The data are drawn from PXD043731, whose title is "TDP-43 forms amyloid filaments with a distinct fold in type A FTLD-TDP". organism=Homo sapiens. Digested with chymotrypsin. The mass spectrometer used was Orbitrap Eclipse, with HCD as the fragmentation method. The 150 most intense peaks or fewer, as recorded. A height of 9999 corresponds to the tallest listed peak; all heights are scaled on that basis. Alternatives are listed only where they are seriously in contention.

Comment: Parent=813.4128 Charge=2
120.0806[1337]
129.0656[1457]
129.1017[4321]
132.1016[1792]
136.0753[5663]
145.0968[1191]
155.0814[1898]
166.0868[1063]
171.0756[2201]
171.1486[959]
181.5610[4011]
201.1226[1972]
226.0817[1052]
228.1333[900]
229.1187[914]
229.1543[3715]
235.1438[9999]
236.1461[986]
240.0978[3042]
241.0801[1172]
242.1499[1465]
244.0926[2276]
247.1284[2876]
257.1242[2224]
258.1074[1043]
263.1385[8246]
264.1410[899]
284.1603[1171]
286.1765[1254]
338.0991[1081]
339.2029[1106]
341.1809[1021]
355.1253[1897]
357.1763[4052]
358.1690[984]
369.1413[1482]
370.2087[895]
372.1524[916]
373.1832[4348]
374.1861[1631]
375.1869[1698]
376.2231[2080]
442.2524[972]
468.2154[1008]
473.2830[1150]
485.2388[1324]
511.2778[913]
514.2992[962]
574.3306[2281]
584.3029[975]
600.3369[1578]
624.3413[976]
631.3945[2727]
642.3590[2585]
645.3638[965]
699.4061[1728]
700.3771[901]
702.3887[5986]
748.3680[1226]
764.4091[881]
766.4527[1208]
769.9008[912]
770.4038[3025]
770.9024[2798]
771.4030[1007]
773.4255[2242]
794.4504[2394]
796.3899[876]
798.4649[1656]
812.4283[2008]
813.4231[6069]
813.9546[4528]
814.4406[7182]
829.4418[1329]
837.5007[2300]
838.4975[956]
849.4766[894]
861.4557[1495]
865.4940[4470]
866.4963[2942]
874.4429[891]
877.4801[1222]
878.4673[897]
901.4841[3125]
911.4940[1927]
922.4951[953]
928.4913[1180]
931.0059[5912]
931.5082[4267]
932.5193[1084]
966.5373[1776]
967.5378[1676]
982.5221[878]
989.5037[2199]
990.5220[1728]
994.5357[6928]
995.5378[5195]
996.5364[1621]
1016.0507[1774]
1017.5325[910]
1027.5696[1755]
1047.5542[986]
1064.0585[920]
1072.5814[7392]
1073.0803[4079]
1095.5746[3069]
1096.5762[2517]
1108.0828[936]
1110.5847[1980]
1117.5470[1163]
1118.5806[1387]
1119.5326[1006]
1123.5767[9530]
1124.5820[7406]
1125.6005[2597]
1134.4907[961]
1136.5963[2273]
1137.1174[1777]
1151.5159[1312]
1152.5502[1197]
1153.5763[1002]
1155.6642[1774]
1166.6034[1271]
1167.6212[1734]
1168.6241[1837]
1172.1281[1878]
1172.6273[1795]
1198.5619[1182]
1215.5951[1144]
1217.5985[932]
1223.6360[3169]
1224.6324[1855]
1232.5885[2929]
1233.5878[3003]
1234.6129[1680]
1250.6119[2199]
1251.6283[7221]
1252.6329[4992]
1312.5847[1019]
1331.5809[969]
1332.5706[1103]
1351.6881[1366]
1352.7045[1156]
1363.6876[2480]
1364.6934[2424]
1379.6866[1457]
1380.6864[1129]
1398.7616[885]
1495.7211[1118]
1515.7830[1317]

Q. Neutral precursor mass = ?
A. By the relation M = (m/z − 1.00728) × 2, M is 1624.811 Da.

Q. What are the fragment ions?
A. 132.10 is y1 +L | 247.13 is y2 +D | 375.19 is y3 +Q | 1151.52 is y9 | 1250.61 is y10 +V | 1363.69 is y11 +L | 263.14 is b2 +VY | 376.22 is b3 +L | 631.39 is b5 +VR | 794.45 is b6 +Y | 865.49 is b7 +A | 994.54 is b8 +E | 1123.58 is b9 +E | 1251.63 is b10 +Q | 1379.69 is b11 +Q | 229.12 is y2-H2O | 357.18 is y3-H2O | 485.24 is y4-H2O | 1134.49 is y9-NH3 | 1232.59 is y10-H2O | 1233.59 is y10-NH3 | 1234.61 is b10-NH3 | 235.14 is a2 | 837.50 is a7 | 966.54 is a8 | 1095.57 is a9 | 1223.64 is a10 | 372.15 is internal QQD | 136.08 is immonium Y | 236.15 is a2 isotope | 264.14 is b2 isotope | 838.50 is a7 isotope | 866.50 is b7 isotope | 967.54 is a8 isotope | 995.54 is b8 isotope | 996.54 is b8 2nd isotope | 1096.58 is a9 isotope | 1124.58 is b9 isotope | 1224.63 is a10 isotope | 1252.63 is b10 isotope | 1364.69 is y11 isotope | 1380.69 is b11 isotope

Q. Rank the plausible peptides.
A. VYLVRYAEEQQDL, probability 99%

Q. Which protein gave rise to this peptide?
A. AP-3 complex subunit beta-1 (AP3B1, O00203), residues 100 to 112; the same sequence is also encoded elsewhere (other genes: 1).

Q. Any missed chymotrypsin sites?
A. 3 missed: after Y2, L3 and Y6.

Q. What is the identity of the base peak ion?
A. At m/z 235.1438: a2, corresponding to the first 2 residues (VY), charge 1+, minus CO.